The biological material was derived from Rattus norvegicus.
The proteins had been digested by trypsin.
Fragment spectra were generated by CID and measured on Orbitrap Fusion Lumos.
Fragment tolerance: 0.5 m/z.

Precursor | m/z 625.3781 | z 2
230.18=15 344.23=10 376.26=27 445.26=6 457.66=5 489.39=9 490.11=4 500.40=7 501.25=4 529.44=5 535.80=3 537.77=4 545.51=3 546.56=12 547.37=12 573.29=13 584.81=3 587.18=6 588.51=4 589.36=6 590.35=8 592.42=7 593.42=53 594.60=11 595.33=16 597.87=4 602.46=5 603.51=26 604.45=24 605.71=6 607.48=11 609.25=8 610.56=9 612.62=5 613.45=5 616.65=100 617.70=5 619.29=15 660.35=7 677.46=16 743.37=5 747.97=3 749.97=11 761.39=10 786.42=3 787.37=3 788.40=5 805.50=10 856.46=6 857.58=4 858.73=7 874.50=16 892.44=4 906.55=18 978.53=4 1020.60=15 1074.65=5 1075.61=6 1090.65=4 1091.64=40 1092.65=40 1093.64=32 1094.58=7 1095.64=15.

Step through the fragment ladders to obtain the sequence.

The neutral mass of the precursor (m/z 625.3781, 2+) is 1248.742 Da.

The y series goes from the C-terminus, and its starting value is water plus a proton (19.018):
y1 376.26: +357.24 = K(+229.16)
y2 489.39: +113.13 = L/I
y3 590.35: +100.96 = T
y4 677.46: +87.11 = S
y5 805.50: +128.04 = Q
y6 906.55: +101.05 = T
Subtracting the last y ion from MH+: 343.20 = N with the terminal +229.16

Start at 1.007 (a proton) and follow the b series from the N-terminus:
b1 344.23: +343.22 = N with the terminal +229.16
b2 445.26: +101.03 = T
b3 573.29: +128.03 = Q
b4 660.35: +87.06 = S
b5 761.39: +101.04 = T
b6 874.50: +113.11 = L/I
End of the b ladder to MH+ - H2O: 357.24 = K(+229.16)

The sequence assigned to this spectrum is (+229.16)-NTQSTIK(+229.16), and its computed mass is 1248.744 Da. These steps cannot tell L from I.

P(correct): 99%
What each peak is: 344.23 (b1), 376.26 (y1), 445.26 (b2), 489.39 (y2), 573.29 (b3), 590.35 (y3), 616.65 (prec-18(2+)), 660.35 (b4), 677.46 (y4), 743.37 (b5-18), 761.39 (b5), 788.40 (y5-17), 805.50 (y5), 856.46 (b6-18), 874.50 (b6), 906.55 (y6)